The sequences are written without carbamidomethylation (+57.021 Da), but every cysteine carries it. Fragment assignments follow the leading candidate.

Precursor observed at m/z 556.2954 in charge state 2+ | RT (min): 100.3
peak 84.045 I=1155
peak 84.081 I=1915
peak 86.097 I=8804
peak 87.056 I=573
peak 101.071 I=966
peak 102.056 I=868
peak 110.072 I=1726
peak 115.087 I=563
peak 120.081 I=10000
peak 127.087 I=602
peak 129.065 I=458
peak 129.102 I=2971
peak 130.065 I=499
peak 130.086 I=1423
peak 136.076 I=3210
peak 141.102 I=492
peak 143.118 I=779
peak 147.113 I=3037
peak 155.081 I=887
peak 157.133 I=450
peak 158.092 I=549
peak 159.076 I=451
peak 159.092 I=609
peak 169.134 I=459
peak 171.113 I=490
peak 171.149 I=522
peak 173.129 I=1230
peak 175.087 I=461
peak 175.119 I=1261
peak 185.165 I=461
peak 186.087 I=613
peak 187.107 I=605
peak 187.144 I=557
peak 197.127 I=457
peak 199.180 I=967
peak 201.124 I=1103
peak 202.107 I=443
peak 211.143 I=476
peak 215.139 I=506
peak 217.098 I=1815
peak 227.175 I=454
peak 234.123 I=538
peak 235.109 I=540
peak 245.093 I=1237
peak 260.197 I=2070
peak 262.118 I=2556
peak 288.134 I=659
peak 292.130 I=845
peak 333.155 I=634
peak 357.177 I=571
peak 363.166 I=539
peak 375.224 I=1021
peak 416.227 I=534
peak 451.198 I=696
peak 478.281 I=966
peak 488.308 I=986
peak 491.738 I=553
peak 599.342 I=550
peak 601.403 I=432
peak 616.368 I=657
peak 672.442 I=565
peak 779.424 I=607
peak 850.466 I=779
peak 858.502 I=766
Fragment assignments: y_1 at 147.113 | y_2 at 260.197 | y_3 at 375.224 | y_4 at 488.308 | y_5 at 616.368 | y_6 at 779.424 | y_7 at 850.466 | b_2 at 262.118 | b_3 at 333.155 | y_1-H2O at 129.102 | y_1-NH3 at 130.086 | y_5-NH3 at 599.342 | b_2-NH3 at 245.093 | a_2 at 234.123 | internal NA-CO at 158.092 | internal NA at 186.087 | internal AY at 235.109 | internal YQ at 292.130 | internal QLD at 357.177 | internal AYQ at 363.166 | immonium Q-NH3 at 84.045 | immonium K-NH3 at 84.081 | immonium L/I at 86.097 | immonium N at 87.056 | immonium Q at 101.071 | immonium F at 120.081 | immonium Y at 136.076
Best candidate: FNAYQLDLK
Confidence: 99%
Mods: none
Chemical formula: C52H78N12O15
Theoretical neutral mass: 1110.5710 Da
Cleavages seen: 7 of 8
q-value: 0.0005
Source protein: Spermatocyte protein spe-11 (spe-11, P54217)
Neutral mass: 1110.576 Da
Stretches of unproven order: F1-N2

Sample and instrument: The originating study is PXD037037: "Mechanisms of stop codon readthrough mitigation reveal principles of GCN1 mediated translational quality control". Species in the dataset: Caenorhabditis elegans and Homo sapiens. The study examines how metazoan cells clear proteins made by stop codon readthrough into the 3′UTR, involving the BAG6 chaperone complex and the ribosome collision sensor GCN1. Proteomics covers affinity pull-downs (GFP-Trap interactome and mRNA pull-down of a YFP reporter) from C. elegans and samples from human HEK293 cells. Digestion protease: trypsin. Precursors were fragmented using HCD; instrument: Q Exactive HF.